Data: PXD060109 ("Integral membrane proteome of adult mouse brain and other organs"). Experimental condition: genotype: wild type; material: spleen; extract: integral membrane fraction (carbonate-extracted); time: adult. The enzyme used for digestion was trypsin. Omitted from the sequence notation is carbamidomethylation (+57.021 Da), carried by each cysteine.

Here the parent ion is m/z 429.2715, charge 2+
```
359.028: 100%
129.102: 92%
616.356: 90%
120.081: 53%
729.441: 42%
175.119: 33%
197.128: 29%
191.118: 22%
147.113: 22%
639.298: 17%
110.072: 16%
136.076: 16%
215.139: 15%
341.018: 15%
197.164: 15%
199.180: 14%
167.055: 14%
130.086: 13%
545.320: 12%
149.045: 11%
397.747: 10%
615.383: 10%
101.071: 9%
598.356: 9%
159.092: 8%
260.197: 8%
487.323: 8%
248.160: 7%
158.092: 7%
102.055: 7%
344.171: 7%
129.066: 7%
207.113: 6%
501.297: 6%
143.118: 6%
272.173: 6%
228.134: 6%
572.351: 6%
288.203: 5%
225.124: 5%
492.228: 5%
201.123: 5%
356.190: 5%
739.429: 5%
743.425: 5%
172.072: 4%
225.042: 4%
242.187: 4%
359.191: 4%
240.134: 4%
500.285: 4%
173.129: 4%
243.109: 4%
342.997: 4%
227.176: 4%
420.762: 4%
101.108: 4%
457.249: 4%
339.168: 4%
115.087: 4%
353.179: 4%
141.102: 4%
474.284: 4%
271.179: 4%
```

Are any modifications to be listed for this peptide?
No, none to report.

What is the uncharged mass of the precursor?
856.528 Da, which is the difference m/z − 1.00728 multiplied by 2.

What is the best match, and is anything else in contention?
KIAALWR (prob. 99%)

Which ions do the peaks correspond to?
- a1, 101.108
- y1-NH3, 158.092
- Imm-W, 159.092
- y1, 175.119
- b2, 242.187
- y2-NH3, 344.171
- precursor-NH3++, 420.762
- y3, 474.284
- y4, 545.320
- y5, 616.356
- y6, 729.441

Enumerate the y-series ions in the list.
y1, y3, y4, y5 and y6.

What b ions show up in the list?
b2.